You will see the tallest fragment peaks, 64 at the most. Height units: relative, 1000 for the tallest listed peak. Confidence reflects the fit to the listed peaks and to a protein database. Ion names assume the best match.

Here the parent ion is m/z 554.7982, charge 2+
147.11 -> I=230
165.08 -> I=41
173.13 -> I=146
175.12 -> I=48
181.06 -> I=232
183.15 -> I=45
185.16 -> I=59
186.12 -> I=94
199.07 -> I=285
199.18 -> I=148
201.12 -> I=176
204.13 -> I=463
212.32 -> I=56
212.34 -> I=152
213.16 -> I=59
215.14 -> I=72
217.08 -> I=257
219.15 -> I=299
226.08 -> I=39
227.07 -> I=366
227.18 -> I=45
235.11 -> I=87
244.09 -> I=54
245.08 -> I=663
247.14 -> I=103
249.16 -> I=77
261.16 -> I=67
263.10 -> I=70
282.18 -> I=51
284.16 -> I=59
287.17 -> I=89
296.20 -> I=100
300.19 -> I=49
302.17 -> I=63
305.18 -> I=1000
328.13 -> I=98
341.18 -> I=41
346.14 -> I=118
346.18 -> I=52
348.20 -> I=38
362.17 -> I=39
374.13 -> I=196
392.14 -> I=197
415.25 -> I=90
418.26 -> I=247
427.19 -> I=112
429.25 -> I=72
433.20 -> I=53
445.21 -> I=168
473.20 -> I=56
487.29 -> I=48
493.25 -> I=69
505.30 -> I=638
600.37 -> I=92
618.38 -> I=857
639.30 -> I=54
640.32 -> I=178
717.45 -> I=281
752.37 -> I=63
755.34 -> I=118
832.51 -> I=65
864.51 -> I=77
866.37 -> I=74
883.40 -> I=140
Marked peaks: [(147.11, "y1"), (173.13, "int(LS-CO)"), (185.16, "int(VL-CO)"), (186.12, "y2-H2O"), (201.12, "int(LS)"), (204.13, "y2"), (213.16, "int(VL)"), (215.14, "int(IT)"), (217.08, "a2"), (219.15, "int(FV-CO)"), (227.07, "b2-H2O"), (235.11, "int(DF-CO)"), (245.08, "b2"), (247.14, "int(FV)"), (263.10, "int(DF)"), (282.18, "int(VLS-H2O)"), (284.16, "int(SIT-H2O)"), (287.17, "y3-H2O"), (300.19, "int(VLS)"), (302.17, "int(SIT)"), (305.18, "y3"), (362.17, "int(DFV)"), (374.13, "b3-H2O"), (392.14, "b3"), (415.25, "int(LSIT)"), (418.26, "y4"), (473.20, "b4-H2O"), (487.29, "y5-H2O"), (505.30, "y5"), (600.37, "y6-H2O"), (618.38, "y6"), (717.45, "y7"), (864.51, "y8")]
Hits:
1. EDFVLSITGK (0.95)
Theoretical neutral mass: 1107.5812 Da; Bonds covered: 8 of 9; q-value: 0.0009; Source protein: Nuclear factor 1 C-type (NFIC, P08651); Measured neutral mass: 1107.582 Da; Order not fixed by the main ion series: E1-D2
Likely also present: LLQDFFNGR [z=2] - y1 175.12, b2 227.18, y3 346.18, y4 493.25, y5 640.32, y6 755.34, y7 883.40

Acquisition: Sampled organism(s): Homo sapiens. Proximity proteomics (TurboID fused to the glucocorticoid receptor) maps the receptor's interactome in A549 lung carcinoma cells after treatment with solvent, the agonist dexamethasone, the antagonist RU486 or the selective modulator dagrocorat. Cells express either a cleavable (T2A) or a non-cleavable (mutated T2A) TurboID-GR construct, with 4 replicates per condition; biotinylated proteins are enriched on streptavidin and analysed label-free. Conditions of this sample: strain: A549; material: cells; extract: streptavidin pull-down of biotinylated proteins. Digestion was done with trypsin. Which instrument and fragmentation? Q Exactive HF and HCD.